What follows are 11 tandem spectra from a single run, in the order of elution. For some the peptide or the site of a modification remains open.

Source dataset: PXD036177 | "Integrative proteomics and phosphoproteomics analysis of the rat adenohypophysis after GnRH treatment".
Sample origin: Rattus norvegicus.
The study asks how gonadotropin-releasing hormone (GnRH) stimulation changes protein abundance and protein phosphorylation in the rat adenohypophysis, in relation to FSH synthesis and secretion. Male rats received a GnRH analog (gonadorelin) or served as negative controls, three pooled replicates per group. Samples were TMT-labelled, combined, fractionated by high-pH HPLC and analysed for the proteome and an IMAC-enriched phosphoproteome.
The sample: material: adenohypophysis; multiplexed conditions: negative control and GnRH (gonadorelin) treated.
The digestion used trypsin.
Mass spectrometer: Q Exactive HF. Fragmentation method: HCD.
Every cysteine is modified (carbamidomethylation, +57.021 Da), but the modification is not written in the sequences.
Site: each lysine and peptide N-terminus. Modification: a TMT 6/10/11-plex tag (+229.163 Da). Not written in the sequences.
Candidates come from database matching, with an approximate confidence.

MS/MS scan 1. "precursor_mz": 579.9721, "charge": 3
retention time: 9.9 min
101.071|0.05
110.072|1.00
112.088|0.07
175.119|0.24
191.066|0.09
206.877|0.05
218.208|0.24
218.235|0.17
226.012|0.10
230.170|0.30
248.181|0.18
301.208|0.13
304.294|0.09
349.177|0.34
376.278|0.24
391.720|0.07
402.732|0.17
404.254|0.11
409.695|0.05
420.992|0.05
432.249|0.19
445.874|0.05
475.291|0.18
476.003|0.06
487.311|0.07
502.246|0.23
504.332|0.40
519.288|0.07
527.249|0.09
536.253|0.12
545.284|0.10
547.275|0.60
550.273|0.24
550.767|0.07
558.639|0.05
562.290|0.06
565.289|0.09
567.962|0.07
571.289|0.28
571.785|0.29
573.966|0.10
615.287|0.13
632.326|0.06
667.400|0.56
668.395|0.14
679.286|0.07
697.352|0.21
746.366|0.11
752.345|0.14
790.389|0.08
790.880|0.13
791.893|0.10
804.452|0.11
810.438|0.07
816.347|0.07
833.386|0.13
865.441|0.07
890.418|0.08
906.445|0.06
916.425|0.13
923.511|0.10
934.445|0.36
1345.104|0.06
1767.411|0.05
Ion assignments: imm Q 101.071 | imm H 110.072 | intact tag 230.170 | y1 376.278 | y4 2+ 402.732 | y2-NH3 487.311 | y2 504.332 | b10-H2O 2+ 527.249 | b10 2+ 536.253 | b5 545.284 | p-H2O 3+ 573.966 | b6 632.326 | y3 667.400 | b7 746.366 | y4 804.452 | b8 833.386 | a9 906.445 | b9-H2O 916.425 | b9 934.445
Candidate: GGGGSSNSTHYQK, probability 0.95

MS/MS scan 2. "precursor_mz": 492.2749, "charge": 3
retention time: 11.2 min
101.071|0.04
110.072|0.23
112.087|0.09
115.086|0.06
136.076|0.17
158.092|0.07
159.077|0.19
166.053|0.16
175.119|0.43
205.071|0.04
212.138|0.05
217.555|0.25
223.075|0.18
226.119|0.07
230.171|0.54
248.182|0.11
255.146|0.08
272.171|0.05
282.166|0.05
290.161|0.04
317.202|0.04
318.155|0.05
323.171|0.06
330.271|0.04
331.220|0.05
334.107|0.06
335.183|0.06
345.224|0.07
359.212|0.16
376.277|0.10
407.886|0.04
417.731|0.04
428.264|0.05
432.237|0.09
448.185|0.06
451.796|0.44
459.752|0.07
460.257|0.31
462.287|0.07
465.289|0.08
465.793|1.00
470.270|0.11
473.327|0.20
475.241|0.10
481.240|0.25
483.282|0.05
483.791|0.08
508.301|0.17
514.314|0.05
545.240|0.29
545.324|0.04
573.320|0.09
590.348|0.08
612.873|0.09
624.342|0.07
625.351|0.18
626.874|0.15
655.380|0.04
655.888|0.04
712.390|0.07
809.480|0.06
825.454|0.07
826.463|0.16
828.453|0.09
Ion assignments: nothing assigned
Candidate: no peptide assigned

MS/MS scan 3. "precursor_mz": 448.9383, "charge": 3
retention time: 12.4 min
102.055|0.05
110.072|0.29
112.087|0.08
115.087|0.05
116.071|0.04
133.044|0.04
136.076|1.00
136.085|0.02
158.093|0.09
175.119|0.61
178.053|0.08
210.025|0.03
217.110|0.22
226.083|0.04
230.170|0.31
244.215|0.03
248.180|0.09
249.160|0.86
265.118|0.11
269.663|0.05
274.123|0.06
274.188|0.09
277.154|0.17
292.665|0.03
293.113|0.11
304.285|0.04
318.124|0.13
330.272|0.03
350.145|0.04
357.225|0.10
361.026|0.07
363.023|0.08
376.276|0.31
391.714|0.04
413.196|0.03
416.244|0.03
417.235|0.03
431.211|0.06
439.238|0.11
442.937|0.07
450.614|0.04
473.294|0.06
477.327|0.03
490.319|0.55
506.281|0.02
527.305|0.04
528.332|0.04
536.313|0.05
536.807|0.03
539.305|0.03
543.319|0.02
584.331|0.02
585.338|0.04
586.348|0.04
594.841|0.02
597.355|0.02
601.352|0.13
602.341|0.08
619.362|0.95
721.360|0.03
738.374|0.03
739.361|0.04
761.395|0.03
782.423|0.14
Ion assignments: nothing assigned
Candidate: unassigned

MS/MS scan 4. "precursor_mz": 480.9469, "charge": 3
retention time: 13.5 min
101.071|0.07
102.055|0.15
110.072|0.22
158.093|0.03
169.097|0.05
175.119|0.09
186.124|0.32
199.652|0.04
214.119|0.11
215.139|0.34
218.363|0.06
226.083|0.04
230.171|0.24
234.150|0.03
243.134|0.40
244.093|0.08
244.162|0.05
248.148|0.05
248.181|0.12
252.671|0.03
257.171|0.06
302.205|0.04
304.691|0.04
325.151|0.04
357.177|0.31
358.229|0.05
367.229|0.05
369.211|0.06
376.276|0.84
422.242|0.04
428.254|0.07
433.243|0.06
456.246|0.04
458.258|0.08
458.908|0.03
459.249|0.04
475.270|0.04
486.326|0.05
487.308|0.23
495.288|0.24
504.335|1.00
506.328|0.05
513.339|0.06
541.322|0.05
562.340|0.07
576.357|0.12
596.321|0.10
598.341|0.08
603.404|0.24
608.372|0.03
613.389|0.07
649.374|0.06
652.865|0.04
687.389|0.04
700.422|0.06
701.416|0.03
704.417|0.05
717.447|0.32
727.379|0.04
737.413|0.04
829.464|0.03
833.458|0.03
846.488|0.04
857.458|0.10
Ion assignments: imm Q 101.071 | imm E 102.055 | imm H 110.072 | intact tag 230.171 | b2 2+ 248.148 | y2 2+ 252.671 | b1 367.229 | b4 2+ 369.211 | y1 376.276 | p-NH3 3+ 475.270 | y2-H2O 486.326 | y2-NH3 487.308 | b2 495.288 | y2 504.335 | y4-NH3 687.389 | y4 704.417 | b4 737.413
Candidate: HQELEAQK, probability 0.35; or HQLEEAQK, probability 0.15

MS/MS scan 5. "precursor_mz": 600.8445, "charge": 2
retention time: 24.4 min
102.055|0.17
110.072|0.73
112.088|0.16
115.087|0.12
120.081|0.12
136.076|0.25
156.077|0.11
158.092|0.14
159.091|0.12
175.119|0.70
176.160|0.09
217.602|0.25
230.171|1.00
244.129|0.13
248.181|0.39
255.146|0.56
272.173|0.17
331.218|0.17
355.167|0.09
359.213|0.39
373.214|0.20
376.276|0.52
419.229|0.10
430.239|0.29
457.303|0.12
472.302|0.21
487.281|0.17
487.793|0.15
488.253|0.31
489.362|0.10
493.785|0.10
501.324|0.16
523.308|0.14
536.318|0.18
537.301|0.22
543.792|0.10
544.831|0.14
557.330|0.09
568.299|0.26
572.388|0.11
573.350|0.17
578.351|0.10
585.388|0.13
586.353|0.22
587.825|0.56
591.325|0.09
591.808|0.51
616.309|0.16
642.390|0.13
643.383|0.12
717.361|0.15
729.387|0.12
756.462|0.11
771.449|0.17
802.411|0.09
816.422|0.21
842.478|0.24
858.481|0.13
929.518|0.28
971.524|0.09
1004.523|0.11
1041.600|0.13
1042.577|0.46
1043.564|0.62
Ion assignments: imm E 102.055 | imm R-NH3 112.088 | y1-NH3 158.092 | y1 175.119 | intact tag 230.171 | y2-NH3 255.146 | y2 272.173 | a1 331.218 | b1 359.213 | y4 430.239 | b2 472.302 | b3 585.388 | y6 616.309 | y7 729.387 | b5 771.449 | y8 842.478 | b6 858.481 | b7 929.518
Candidate: EIIGESAPR, probability 0.98

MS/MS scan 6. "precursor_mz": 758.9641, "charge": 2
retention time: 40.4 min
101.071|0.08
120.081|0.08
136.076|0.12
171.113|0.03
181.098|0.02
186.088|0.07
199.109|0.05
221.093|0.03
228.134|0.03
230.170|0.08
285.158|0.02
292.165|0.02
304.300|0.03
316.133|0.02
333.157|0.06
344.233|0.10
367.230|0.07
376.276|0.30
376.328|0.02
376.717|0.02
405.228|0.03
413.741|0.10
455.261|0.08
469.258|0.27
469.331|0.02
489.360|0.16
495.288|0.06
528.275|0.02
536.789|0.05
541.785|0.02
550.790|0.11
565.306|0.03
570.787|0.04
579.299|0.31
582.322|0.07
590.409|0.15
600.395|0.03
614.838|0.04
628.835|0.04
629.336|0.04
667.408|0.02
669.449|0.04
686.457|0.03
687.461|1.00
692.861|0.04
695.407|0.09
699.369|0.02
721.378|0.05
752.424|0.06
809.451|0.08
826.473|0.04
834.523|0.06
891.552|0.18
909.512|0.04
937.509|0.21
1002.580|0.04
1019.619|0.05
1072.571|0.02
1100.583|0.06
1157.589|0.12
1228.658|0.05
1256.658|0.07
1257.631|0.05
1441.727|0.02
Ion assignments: nothing assigned
Candidate: no confident match
Some peaks fit a peptide that may have been co-isolated: HQSLGGQYGVQGFPTIK (3+, m/z 759.10): y1 376.276 | y2 489.360 | b2 495.288 | b3 582.322 | y3 590.409 | y4 687.461 | b4 695.407 | b5 752.424 | b6 809.451 | y5 834.523 | y6 891.552 | b7 937.509 | b9 1157.589 | b10 1256.658

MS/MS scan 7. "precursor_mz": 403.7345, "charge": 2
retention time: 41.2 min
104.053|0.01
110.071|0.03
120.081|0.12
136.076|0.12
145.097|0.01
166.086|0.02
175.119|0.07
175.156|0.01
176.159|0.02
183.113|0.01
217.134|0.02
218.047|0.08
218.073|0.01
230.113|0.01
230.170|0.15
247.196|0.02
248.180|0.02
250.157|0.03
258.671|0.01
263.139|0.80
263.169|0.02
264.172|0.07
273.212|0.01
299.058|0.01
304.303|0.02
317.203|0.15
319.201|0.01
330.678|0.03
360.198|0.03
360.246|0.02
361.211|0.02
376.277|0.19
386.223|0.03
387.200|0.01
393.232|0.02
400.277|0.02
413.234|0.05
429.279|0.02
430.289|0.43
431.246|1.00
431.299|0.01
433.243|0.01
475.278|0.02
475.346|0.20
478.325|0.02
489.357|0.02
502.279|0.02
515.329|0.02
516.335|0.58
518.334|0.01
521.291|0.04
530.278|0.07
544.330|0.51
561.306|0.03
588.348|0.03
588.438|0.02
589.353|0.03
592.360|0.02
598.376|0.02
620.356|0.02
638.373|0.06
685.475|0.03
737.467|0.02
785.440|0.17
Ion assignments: nothing assigned
Candidate: no reliable match

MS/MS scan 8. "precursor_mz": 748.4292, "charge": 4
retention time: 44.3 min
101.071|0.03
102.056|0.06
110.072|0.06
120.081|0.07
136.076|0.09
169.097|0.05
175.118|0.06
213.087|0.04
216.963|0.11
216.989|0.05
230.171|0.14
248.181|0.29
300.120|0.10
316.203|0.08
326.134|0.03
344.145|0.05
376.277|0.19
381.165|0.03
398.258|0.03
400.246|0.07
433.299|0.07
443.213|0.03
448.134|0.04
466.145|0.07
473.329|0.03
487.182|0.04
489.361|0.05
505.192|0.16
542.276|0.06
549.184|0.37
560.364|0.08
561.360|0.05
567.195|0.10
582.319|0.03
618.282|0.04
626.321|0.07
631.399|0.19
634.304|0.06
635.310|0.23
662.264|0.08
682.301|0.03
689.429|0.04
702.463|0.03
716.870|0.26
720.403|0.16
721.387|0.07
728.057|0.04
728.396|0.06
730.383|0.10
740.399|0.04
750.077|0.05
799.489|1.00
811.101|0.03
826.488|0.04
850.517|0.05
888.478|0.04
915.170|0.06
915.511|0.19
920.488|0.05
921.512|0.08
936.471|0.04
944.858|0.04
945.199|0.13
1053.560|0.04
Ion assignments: nothing assigned
Candidate: not identified

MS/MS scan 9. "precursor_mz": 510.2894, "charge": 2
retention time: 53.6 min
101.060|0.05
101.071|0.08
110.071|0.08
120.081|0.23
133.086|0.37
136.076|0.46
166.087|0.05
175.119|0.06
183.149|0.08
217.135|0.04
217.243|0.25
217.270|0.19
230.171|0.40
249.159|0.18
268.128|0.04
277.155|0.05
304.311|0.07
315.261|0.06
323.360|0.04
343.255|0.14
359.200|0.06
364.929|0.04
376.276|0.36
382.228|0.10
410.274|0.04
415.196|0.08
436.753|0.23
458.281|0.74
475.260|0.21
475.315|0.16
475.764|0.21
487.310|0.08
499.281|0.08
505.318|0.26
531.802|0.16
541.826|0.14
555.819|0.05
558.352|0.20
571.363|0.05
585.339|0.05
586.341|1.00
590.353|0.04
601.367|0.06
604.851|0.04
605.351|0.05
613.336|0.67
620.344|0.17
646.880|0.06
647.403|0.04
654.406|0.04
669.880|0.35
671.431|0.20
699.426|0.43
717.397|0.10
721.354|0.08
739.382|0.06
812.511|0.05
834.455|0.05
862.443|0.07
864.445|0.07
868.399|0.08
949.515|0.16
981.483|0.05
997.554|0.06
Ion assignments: nothing assigned
Candidate: no confident match

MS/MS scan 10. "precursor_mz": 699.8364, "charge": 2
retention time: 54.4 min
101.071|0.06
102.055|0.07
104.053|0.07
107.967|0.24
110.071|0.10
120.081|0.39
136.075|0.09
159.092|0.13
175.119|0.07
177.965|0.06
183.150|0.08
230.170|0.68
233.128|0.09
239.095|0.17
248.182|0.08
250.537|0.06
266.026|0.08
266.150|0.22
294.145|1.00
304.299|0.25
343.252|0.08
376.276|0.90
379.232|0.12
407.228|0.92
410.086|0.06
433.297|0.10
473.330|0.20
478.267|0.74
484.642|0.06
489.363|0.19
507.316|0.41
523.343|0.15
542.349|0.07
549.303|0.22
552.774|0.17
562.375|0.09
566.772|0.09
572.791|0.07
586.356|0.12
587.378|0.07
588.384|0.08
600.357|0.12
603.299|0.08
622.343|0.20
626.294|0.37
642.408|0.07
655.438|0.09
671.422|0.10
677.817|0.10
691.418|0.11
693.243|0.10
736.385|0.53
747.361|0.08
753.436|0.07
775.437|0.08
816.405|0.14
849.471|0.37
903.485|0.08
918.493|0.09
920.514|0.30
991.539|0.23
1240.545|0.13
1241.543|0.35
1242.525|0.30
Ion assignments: nothing assigned
Candidate: unidentified

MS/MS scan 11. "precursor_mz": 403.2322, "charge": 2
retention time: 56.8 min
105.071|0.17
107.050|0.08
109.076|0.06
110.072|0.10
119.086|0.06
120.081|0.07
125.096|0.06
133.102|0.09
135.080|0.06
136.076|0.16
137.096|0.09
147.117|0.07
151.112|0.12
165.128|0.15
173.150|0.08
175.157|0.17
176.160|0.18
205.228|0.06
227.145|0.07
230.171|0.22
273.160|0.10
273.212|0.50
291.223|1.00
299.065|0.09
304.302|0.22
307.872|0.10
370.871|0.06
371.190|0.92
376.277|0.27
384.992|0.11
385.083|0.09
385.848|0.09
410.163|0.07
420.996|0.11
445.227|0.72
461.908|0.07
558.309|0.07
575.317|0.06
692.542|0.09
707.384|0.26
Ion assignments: nothing assigned
Candidate: unknown